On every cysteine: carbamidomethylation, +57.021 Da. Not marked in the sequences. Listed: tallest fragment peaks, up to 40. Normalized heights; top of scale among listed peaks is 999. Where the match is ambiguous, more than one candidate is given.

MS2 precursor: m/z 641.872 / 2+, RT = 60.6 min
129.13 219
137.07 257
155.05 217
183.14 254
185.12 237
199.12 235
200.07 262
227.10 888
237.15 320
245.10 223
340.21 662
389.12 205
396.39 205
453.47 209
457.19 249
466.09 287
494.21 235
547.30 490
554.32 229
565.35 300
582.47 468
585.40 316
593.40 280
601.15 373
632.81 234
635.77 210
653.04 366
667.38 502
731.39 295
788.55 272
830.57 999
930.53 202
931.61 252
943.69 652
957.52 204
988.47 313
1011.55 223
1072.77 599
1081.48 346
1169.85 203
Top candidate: LPEIYIQLQR[+10.0083] (prob. 0.99)
Mods: a heavy SILAC label on R10
Calculated mass: 1281.7320 Da
Bond coverage: 7 of 9
Organism: Homo sapiens
Precursor neutral mass: 1281.729 Da
Residues whose order the peaks leave open: Q7-Q9
Explained peaks:
185.12 y1 +R[+10.0083]
554.32 y4 +QLQ
667.38 y5 +I
830.57 y6 +Y
943.69 y7 +I
1072.77 y8 +E
1169.85 y9 +P
585.40 y9++
340.21 b3 +LPE
453.47 b4 +I
183.14 a2
632.81 p-H2O++

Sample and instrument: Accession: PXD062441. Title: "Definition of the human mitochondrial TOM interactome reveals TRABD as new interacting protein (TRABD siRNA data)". Sample origin: Homo sapiens. Sample conditions: strain: HEK293 Flp-In T-REx; material: whole cell lysate; medium: SILAC DMEM high glucose with 10% dialyzed FBS; time: 72 h after siRNA transfection; silac mix: TRABD siRNA versus non-targeting siRNA. Proteins were cut into peptides with trypsin. The mass spectrometer used was Orbitrap Ascend, with HCD as the fragmentation method. Fragment masses are of low resolution, good to about 0.5 m/z.